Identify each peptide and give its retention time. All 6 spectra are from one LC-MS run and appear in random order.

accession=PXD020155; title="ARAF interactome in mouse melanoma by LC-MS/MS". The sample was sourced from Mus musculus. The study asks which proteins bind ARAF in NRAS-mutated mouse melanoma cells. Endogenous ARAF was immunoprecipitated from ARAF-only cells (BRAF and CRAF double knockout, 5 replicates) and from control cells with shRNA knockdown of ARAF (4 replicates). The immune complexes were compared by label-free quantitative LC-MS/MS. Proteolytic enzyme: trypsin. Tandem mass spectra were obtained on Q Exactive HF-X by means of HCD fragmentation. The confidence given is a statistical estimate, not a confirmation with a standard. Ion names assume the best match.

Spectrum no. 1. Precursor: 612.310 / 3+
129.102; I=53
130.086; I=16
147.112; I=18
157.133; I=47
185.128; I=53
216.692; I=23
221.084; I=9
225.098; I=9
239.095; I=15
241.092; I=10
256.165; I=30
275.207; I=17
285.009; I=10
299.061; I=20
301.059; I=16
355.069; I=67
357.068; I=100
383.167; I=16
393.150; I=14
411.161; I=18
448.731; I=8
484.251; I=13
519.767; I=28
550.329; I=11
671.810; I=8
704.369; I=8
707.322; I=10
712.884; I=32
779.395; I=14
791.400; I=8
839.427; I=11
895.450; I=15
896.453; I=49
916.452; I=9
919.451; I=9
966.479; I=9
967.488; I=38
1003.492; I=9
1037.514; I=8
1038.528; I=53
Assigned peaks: y1-H2O at 129.102, y1-NH3 at 130.086, y1 at 147.112, y2 at 275.207, a4 at 383.167, b4-H2O at 393.150, b4 at 411.161, b10-H2O^2 at 519.767, y5 at 550.329, b13^2 at 671.810, y13-NH3^2 at 704.369, b14^2 at 707.322, y13^2 at 712.884, y7 at 779.395, b8 at 791.400, y8 at 916.452, b9 at 919.451, b10-H2O at 1038.528
Candidates, best first:
1. DASHPLGLQHNDGAFKK | almost certain
Eluted at 28.3 min

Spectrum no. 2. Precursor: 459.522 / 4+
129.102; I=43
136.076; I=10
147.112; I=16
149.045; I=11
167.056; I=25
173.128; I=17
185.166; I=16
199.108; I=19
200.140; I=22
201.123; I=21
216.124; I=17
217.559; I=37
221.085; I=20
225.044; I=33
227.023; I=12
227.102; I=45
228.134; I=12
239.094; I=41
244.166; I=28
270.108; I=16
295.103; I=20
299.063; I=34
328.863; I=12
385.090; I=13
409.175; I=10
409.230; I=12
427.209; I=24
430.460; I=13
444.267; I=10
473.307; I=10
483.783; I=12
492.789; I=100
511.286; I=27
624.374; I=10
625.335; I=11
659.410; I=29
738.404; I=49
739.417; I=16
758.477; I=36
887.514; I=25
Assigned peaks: y1-H2O at 129.102, y1 at 147.112, y2 at 244.166, internal GPD at 270.108, y9^3 at 328.863, y8^2 at 444.267, y4 at 473.307, y9-H2O^2 at 483.783, y9^2 at 492.789, b5 at 511.286, b6 at 624.374, y6 at 659.410, b7 at 738.404, y7 at 758.477, y8 at 887.514
Candidates, best first:
1. LKGPDINLPEVSVKTPK | almost certain
Eluted at 54.2 min

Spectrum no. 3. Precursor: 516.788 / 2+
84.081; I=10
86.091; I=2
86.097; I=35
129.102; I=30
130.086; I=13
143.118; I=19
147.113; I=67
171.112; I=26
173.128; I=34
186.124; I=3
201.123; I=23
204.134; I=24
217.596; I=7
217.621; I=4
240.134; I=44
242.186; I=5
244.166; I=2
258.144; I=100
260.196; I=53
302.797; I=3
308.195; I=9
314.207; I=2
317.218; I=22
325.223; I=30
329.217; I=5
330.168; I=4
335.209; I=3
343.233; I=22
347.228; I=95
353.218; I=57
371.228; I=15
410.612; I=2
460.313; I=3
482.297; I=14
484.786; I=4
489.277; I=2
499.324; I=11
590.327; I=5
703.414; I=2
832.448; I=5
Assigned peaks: immonium K-NH3 at 84.081, immonium L/I at 86.097, y1-H2O at 129.102, y1-NH3 at 130.086, y1 at 147.113, a2 at 173.128, b2 at 201.123, b3 at 330.168, y4 at 489.277, y5 at 590.327, y6 at 703.414, y7 at 832.448
Candidates, best first:
1. SLEITGERK | almost certain
Eluted at 24.0 min

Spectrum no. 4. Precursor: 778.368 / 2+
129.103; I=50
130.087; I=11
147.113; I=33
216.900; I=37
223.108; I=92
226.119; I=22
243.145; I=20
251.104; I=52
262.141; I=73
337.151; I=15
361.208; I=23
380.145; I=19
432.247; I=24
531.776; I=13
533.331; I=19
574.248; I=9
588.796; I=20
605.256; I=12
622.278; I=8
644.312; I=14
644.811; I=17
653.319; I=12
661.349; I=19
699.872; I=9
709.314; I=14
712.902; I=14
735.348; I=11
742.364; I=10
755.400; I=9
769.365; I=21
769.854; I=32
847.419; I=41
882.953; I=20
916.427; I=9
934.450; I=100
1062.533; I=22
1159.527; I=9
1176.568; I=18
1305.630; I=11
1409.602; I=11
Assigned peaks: y1-H2O at 129.103, y1-NH3 at 130.087, y1 at 147.113, a2 at 223.108, internal NK at 243.145, b2 at 251.104, y2 at 262.141, y3 at 361.208, b3 at 380.145, y4 at 432.247, y10^2 at 531.776, y11^2 at 588.796, b5-NH3 at 605.256, b5 at 622.278, y12-H2O^2 at 644.312, y12-NH3^2 at 644.811, y12^2 at 653.319, y6 at 661.349, b6 at 709.314, parent-H2O^2 at 769.365, parent-NH3^2 at 769.854, y8 at 847.419, y9-H2O at 916.427, y9 at 934.450, y10 at 1062.533, y11 at 1176.568, y12 at 1305.630, b13 at 1409.602
Candidates, best first:
1. SYENKSGETQAVDK | almost certain
Eluted at 19.0 min

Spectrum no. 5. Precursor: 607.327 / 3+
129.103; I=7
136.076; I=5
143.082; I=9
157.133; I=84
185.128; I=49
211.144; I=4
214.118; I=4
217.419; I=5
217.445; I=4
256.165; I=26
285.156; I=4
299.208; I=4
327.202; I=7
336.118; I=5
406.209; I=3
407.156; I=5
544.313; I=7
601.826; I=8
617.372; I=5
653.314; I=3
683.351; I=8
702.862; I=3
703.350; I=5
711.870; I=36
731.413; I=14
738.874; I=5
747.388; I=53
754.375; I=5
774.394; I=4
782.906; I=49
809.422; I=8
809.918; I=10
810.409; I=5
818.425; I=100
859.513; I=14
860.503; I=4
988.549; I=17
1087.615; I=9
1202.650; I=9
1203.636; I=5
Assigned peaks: y1-H2O at 129.103, immonium Y at 136.076, internal AA at 143.082, a2 at 157.133, b2 at 185.128, internal AAA at 214.118, b3 at 256.165, a4 at 299.208, b4 at 327.202, internal GYD at 336.118, internal AGYD at 407.156, y9^2 at 544.313, y10^2 at 601.826, y5 at 617.372, y12-H2O^2 at 702.862, y12-NH3^2 at 703.350, y12^2 at 711.870, y6 at 731.413, y13-NH3^2 at 738.874, y13^2 at 747.388, y14-NH3^2 at 774.394, y14^2 at 782.906, y15-H2O^2 at 809.422, y15-NH3^2 at 809.918, y15^2 at 818.425, y7 at 859.513, y8 at 988.549, y9 at 1087.615, y10 at 1202.650
Candidates, best first:
1. ALAAAGYDVEKNNSRIK | almost certain
Eluted at 31.8 min

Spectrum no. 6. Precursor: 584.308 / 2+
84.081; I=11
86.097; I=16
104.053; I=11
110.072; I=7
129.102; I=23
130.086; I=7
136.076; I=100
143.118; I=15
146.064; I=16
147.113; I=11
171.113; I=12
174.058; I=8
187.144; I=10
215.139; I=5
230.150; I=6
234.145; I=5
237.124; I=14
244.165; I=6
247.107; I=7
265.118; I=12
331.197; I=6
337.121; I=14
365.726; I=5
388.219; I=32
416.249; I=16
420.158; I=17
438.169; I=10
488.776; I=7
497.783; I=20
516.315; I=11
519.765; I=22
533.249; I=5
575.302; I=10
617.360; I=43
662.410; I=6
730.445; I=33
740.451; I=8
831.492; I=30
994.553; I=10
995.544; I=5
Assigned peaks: immonium K-NH3 at 84.081, immonium L/I at 86.097, immonium M at 104.053, y1-H2O at 129.102, y1-NH3 at 130.086, immonium Y at 136.076, a1 at 146.064, y1 at 147.113, b1 at 174.058, internal TI-CO at 187.144, internal TI at 215.139, internal TK at 230.150, y2 at 234.145, internal YT-CO at 237.124, internal YT-H2O at 247.107, internal YT at 265.118, y3 at 331.197, b2 at 337.121, y7^2 at 365.726, y4 at 388.219, y8^2 at 416.249, b3-H2O at 420.158, b3 at 438.169, y9-H2O^2 at 488.776, y9^2 at 497.783, y5 at 516.315, parent-H2O^2 at 575.302, y6 at 617.360, y7 at 730.445, y8 at 831.492, y9 at 994.553
Candidates, best first:
1. [Acetyl]-MYTITKGPSK | almost certain
Eluted at 46.4 min